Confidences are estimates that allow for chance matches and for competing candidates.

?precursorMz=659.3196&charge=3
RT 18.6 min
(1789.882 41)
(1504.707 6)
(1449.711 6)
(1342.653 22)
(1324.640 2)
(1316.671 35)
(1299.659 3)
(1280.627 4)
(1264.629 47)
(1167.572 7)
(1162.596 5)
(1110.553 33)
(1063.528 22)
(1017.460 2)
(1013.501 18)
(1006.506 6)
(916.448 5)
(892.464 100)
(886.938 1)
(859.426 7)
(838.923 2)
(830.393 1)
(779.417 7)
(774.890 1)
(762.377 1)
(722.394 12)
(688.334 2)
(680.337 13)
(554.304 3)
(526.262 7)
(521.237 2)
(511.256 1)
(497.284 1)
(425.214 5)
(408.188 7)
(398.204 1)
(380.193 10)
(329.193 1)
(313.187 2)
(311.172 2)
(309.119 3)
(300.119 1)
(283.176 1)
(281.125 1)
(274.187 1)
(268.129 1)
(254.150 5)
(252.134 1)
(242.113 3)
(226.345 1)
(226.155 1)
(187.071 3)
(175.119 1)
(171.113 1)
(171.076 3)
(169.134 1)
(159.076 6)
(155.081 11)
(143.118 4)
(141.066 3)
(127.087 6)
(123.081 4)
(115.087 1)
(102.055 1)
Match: GEP[+15.9949]GAVGQPGPPGPSGEEGKR
Estimated confidence: 0.90
Chemical formula: C82H130N26O31
Mass error: -1.3 ppm
Share of listed intensity explained: 40%
Bonds covered: 12 of 20
Source protein: Collagen type I alpha 2 chain (COL1A2, A0A8C6E6G6)
Protein positions: 359-379
Measured neutral mass: 1974.937 Da
Residues whose order the peaks leave open: G1-E2, G4-A5, G7-Q8, S15-K20
Peak identities: 102.055 is Imm-E, 159.076 is a2, 175.119 is y1, 187.071 is b2, 242.113 is internal-P[+15.9949]GA, 252.134 is internal-PGP, 300.119 is b3, 380.193 is internal-QPGP, 398.204 is internal-P[+15.9949]GAVG, 526.262 is internal-P[+15.9949]GAVGQ, 688.334 is y14-NH3++, 762.377 is y7, 774.890 is y16++, 838.923 is y18++, 859.426 is y8, 886.938 is y19-NH3++, 916.448 is y9, 1013.501 is y10, 1110.553 is y11, 1167.572 is y12, 1264.629 is y13, 1449.711 is y15, 1789.882 is y19

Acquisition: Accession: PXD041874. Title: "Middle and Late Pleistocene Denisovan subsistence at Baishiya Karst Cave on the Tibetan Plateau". Recorded for this sample: material: bone; setting: modern reference specimen. Cleaved with trypsin. Tandem mass spectra were obtained on Orbitrap Exploris 480.